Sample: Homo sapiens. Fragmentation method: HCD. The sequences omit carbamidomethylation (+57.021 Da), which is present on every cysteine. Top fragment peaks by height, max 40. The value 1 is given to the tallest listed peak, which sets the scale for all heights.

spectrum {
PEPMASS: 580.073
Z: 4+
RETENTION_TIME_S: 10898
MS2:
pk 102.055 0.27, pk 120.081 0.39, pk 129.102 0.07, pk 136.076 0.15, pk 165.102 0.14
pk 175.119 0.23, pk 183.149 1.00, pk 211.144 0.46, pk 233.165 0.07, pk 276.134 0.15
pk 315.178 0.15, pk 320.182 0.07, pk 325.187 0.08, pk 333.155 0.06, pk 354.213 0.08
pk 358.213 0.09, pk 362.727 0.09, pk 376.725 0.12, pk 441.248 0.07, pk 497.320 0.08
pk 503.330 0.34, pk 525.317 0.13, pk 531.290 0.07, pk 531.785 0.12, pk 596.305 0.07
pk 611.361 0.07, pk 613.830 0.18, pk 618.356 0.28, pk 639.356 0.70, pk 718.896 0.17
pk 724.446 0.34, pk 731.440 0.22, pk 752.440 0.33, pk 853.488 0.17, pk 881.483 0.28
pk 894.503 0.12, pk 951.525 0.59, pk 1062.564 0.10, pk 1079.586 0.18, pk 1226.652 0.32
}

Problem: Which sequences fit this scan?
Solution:
1) GTRPINLEPIFQGYIDSLKR	0.99

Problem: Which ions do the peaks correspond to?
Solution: imm(E) = 102.055; imm(F) = 120.081; imm(Y) = 136.076; y1 = 175.119; int. PI-CO = 183.149; int. PI = 211.144; int. FQ = 276.134; b3 = 315.178; b6^2+ = 320.182; int. PIN = 325.187; int. FQG = 333.155; int. PIF = 358.213; b7^2+ = 376.725; b8^2+ = 441.248; a5 = 497.320; y4 = 503.330; b5 = 525.317; y9-H2O^2+ = 531.290; y9-NH3^2+ = 531.785; a6 = 611.361; y10^2+ = 613.830; y5 = 618.356; b6 = 639.356; y12^2+ = 718.896; a7 = 724.446; y6 = 731.440; b7 = 752.440; a8 = 853.488; b8 = 881.483; y7 = 894.503; y8 = 951.525; y9-NH3 = 1062.564; y9 = 1079.586; y10 = 1226.652

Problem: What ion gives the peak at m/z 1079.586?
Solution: Ion: y9. m/z: 1079.586. Corresponds to the last 9 residues (QGYIDSLKR), charge 1+.